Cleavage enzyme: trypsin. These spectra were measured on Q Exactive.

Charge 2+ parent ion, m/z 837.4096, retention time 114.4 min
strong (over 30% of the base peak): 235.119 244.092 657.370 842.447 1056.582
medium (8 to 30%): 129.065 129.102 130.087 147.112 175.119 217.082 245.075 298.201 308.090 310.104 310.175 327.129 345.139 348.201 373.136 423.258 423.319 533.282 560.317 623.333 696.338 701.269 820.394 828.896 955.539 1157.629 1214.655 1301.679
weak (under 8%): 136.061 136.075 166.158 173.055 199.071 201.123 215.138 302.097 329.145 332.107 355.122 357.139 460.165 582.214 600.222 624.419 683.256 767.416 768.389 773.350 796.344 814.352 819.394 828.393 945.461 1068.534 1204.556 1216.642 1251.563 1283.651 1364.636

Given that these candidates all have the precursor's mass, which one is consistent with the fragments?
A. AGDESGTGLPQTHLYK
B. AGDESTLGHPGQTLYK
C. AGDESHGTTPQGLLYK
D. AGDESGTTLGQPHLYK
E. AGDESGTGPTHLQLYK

The peptide is AGDESGTTLGQPHLYK (D).

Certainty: high, 99%
Peak identities: 657.37: y5, 842.45: y7, 244.09: b3, 1056.58: y9, 235.12: int. PH, 1214.66: y11, 955.54: y8, 129.10: y1-18, 1301.68: y12, 147.11: y1, 310.18: y2, 423.26: y3, 1157.63: y10, 245.08: int. DE, 348.20: int. PHL, 373.14: b4, 217.08: int. ES, 130.09: y1-17, 345.14: a4, 129.07: b2, 560.32: y4, 828.90: precursor-17(2+), 701.27: b8-18, 600.22: b7-18, 302.10: int. GDE, 814.35: b9-18, 136.08: imm Y, 199.07: int. ES-18, 355.12: b4-18, 173.06: int. GD, 215.14: int. TL, 460.17: b5, 1251.56: b13, 1364.64: b14, 332.11: int. DES, 828.39: precursor-18(2+)